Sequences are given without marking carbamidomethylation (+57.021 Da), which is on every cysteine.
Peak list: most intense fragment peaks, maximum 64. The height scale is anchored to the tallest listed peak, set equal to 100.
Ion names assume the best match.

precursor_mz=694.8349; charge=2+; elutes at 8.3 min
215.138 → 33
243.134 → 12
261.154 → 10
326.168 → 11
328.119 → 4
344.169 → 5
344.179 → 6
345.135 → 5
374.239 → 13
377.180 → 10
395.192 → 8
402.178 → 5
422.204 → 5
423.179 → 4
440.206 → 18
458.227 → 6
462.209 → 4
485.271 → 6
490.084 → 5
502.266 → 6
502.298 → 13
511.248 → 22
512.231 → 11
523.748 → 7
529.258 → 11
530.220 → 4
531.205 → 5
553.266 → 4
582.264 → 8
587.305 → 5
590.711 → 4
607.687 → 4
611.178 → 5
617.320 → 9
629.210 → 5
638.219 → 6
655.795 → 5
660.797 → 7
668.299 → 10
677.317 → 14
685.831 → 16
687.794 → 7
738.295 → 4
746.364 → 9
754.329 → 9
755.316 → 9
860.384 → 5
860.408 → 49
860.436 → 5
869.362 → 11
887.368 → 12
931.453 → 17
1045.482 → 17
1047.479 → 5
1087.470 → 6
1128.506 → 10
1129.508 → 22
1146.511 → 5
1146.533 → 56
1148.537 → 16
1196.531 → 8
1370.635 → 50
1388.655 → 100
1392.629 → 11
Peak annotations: 261.154 y2, 374.239 y3, 502.298 y4, 617.320 y5, 746.364 y6, 860.408 y7, 931.453 y8, 1045.482 y9, 1146.533 y10, 243.134 b2, 344.179 b3, 458.227 b4, 529.258 b5, 887.368 b8, 1128.506 b10, 485.271 y4-NH3, 1129.508 y10-NH3, 326.168 b3-H2O, 440.206 b4-H2O, 511.248 b5-H2O, 512.231 b5-NH3, 754.329 b7-H2O, 755.316 b7-NH3, 869.362 b8-H2O, 215.138 a2, 685.831 prec-H2O 2+, 1388.655 prec
Sequences that fit:
  EITNANEDQINK 0.99
Modified residues: none
Formula: C56H93N17O24
Calculated monoisotopic mass: 1387.6579 Da
Explained intensity: 66%
From protein: Vacuolar protein sorting-associated protein 51 (VPS51, P36116)
Protein positions: 141-152
Species: Saccharomyces cerevisiae
Stretches of unproven order: E1-I2, N11-K12

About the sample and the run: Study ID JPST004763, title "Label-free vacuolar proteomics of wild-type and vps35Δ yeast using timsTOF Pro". The biological material was derived from Saccharomyces cerevisiae. Vacuoles were isolated from wild-type and vps35 deletion Saccharomyces cerevisiae grown to stationary phase and analysed by label-free proteomics. The aim was to identify retromer cargoes that accumulate in vacuoles when the retromer subunit Vps35 is missing. Conditions of this sample: strain: BY4741; material: isolated vacuoles; genotype: vps35 deletion; time: stationary phase. The sample was digested using trypsin. Instrument of acquisition: timsTOF Pro.